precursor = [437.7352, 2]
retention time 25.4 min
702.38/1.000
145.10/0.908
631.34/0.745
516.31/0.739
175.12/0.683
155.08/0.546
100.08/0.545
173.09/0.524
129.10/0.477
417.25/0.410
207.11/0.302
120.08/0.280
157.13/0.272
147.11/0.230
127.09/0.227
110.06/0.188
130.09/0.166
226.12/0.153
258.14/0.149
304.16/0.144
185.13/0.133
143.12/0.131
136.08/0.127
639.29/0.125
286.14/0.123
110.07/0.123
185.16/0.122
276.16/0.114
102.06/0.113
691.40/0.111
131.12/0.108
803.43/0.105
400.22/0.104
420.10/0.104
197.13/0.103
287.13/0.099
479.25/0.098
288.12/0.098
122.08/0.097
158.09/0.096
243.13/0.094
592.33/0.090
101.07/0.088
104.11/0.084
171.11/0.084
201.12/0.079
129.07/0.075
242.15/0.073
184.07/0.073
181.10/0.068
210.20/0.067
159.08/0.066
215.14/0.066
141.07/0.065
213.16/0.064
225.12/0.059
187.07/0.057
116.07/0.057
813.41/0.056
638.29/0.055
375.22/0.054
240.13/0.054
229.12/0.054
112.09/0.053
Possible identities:
  ATADVLER, firm
Modifications: none | Elemental formula: C36H63N11O14 | Calculated monoisotopic mass: 873.4556 Da | Mass error: +0.3 ppm | Cleavages seen: 7 of 7 | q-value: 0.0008 | Residues whose order the peaks leave open: none
Fragment annotation: 175.12 = y1; 304.16 = y2; 417.25 = y3; 516.31 = y4; 631.34 = y5; 702.38 = y6; 803.43 = y7; 173.09 = b2; 158.09 = y1-NH3; 287.13 = y2-NH3; 400.22 = y3-NH3; 155.08 = b2-H2O; 226.12 = b3-H2O; 145.10 = a2; 159.08 = int AD-CO; 185.16 = int VL-CO; 187.07 = int AD; 213.16 = int VL; 215.14 = int LE-CO; 225.12 = int LE-H2O; 243.13 = int LE; 286.14 = int ADV; 288.12 = int TAD; 102.06 = imm(E); 112.09 = imm(R-NH3)

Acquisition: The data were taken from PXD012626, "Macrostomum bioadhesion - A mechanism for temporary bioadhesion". organism=Macrostomum lignano. Conditions of this sample: strain: DV1. Digest: trypsin. Which instrument and fragmentation? Q Exactive and HCD.